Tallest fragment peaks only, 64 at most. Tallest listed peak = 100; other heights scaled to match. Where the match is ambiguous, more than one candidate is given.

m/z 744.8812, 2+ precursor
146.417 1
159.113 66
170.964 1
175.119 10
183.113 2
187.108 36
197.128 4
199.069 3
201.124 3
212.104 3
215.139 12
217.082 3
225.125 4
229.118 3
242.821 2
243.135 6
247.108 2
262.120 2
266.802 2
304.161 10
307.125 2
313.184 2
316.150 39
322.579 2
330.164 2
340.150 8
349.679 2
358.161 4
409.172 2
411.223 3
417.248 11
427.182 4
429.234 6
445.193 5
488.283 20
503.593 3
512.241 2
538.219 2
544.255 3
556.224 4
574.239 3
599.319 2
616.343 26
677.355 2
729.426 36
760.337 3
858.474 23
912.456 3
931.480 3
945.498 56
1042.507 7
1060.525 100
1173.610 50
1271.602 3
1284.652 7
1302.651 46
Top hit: SVELDSELQALER
How sure: 99%
Lower-ranked matches: none in contention
Mods: none | Molecular formula: C62H105N17O25 | Theoretical neutral mass: 1487.7468 Da | Error: +0.7 ppm | Share of listed intensity explained: 92% | Cleavages seen: 11 of 12 | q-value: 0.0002 | Measured neutral mass: 1487.748 Da | Stretches of unproven order: S1-V2
Peak assignments:
159.113 a2
175.119 y1
187.108 b2
199.069 int(SE-18)
201.124 int(VE-28)
215.139 int(EL-28)
217.082 int(SE)
225.125 int(EL-18)
229.118 int(VE)
243.135 int(EL)
304.161 y2
316.150 b3
330.164 int(SEL)
340.150 int(ELD-18)
358.161 int(ELD)
411.223 b4-18
417.248 y3
429.234 b4
445.193 int(ELDS)
488.283 y4
544.255 b5
599.319 y5-17
616.343 y5
729.426 y6
760.337 b7
858.474 y7
945.498 y8
1042.507 y9-18
1060.525 y9
1173.610 y10
1284.652 y11-18
1302.651 y11

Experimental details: Sample from Arabidopsis thaliana. Conditions of this sample: material: cell suspension culture; extract: GSrhino affinity purification, on-bead digest. Proteolytic enzyme: trypsin. Instrument for these spectra: Q Exactive.